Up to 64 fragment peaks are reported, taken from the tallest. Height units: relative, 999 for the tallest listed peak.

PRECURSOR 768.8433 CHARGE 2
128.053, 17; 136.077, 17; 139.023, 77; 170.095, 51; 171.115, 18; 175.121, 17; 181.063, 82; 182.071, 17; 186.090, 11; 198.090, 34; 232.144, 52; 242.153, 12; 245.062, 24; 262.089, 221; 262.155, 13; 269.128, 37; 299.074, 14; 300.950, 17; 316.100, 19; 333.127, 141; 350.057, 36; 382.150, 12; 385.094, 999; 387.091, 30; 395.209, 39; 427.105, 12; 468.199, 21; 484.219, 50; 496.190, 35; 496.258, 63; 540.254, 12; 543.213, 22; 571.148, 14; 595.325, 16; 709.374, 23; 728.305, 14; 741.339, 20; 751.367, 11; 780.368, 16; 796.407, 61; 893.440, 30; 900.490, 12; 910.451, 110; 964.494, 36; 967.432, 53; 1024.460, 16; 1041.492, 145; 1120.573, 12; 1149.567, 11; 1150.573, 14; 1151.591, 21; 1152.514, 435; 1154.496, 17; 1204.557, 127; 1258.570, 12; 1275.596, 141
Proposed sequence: NM(+15.99)AYMNSNVTYGR 99%
Error: +14.5 ppm
Intensity explained: 39%
Stretches of unproven order: N1-M2
Annotation:
136.08,immonium Y
175.12,y1
198.09,b2-64
232.14,y2
245.06,b2-17
262.09,b2
269.13,b3-64
316.10,b3-17
333.13,b3
382.15,int(M(+15.99)AY)
395.21,y3
468.20,a4
496.19,b4
496.26,y4
595.33,y5
709.37,y6
796.41,y7
910.45,y8
1024.46,y9-17
1041.49,y9
1204.56,y10
1258.57,y11-17
1275.60,y11

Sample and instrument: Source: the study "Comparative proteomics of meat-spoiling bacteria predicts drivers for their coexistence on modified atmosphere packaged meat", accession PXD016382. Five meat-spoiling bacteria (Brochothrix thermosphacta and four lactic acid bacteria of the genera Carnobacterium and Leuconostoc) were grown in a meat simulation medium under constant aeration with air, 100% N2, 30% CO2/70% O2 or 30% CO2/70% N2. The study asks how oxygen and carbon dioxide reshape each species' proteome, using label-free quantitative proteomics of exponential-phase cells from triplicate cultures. Recorded for this sample: material: bacterial cells; medium: meat simulation medium; time: exponential growth phase. The protease here was trypsin. Note that the data were acquired on Q Exactive HF-X with HCD fragmentation.